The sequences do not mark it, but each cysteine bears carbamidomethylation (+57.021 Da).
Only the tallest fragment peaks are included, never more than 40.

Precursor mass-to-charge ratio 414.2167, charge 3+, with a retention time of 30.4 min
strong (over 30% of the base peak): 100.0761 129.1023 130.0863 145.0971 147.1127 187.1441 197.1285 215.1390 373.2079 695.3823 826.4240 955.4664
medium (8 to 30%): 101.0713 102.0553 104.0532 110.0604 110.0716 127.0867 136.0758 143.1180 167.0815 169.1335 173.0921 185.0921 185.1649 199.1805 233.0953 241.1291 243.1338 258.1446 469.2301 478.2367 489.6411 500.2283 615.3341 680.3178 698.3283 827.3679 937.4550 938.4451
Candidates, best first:
* ATIEMTRYQK 99%
Modified residues: none
Chemical formula: C53H89N15O17S
Cleavages seen: 5 of 9
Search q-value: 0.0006
Observed mass: 1239.628 Da
Stretches of unproven order: A1-T2, T6-Q9
Assigned peaks: 101.0713 Q immonium; 102.0553 E immonium; 104.0532 M immonium; 129.1023 y_1-H2O; 130.0863 y_1-NH3; 136.0758 Y immonium; 145.0971 a_2; 147.1127 y_1; 173.0921 b_2; 258.1446 y_2-NH3; 469.2301 y_7-H2O 2+; 478.2367 y_7 2+; 695.3823 y_5; 826.4240 y_6; 937.4550 y_7-H2O; 938.4451 y_7-NH3; 955.4664 y_7

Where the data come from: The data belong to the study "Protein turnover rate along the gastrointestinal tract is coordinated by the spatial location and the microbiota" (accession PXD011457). Source organism: Mus musculus. The proteins were cleaved with trypsin. MS/MS fragmentation: HCD.